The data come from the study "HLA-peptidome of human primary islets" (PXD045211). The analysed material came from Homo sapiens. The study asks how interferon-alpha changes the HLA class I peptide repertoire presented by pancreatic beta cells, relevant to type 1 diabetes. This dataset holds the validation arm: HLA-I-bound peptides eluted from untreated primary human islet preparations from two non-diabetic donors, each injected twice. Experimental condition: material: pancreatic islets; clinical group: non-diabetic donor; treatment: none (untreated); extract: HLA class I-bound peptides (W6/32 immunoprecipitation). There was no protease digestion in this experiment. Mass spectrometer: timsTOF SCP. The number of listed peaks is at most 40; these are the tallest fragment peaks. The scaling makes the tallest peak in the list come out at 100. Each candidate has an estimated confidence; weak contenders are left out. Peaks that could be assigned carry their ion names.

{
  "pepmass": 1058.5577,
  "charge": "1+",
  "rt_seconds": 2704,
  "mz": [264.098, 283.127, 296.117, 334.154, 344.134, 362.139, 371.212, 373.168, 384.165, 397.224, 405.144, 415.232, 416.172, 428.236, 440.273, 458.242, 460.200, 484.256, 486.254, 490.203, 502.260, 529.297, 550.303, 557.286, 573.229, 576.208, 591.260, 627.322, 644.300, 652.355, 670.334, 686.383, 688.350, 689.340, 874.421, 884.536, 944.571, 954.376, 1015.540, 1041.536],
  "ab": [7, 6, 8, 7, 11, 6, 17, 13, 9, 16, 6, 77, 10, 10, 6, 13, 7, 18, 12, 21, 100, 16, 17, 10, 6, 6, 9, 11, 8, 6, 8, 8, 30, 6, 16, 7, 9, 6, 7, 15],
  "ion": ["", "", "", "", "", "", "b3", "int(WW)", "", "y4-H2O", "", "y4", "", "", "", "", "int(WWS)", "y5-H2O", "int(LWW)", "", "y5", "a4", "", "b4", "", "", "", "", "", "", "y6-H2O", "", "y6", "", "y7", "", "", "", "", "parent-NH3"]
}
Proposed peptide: ALWWSPNGK (0.99)
Modified residues: none
Molecular formula: C51H71N13O12
Bonds covered: 4 of 8
Protein match: Prolyl endopeptidase FAP (FAP, Q12884)
Taxon: Homo sapiens
Order not shown by the fragments: A1-L2, P6-K9